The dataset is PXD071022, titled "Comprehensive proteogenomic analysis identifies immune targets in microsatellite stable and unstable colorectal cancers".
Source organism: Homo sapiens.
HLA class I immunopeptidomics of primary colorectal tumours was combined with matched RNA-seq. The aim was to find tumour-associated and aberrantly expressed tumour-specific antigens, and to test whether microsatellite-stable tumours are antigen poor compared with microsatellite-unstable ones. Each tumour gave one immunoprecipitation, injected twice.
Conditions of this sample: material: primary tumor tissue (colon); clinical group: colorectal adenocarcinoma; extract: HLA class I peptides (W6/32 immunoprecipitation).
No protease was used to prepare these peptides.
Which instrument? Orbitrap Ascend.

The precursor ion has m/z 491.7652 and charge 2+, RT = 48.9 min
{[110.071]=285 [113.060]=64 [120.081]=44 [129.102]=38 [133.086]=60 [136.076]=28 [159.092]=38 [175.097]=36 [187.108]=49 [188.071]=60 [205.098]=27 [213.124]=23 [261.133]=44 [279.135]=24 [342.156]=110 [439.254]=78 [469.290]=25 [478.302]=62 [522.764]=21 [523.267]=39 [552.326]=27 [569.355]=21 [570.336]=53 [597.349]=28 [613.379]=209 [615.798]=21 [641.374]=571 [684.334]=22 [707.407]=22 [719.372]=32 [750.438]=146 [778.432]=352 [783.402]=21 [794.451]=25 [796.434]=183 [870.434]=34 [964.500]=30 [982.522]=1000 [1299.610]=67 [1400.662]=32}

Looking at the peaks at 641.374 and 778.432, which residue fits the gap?
The gap equals 137.058 and corresponds to histidine (H), which has a residue mass of 137.059.

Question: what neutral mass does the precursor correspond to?
Computed: 981.516 Da. Method: (m/z − 1.00728) × 2.

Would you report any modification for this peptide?
No, none to report.

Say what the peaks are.
110.07	imm. H
159.09	imm. W
205.10	y1+
342.16	y2+
469.29	b5+
552.33	b6-H2O+
570.34	b6+
613.38	a7+
641.37	b7+
750.44	a8+
778.43	b8+
982.52	p+

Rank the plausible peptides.
RAAGLTAHW (prob. 0.99)

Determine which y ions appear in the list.
y1 and y2.

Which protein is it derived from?
NADH dehydrogenase [ubiquinone] flavoprotein 2, mitochondrial (NDUFV2, P19404), residues 10 to 18.

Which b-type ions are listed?
b5, b6, b7 and b8.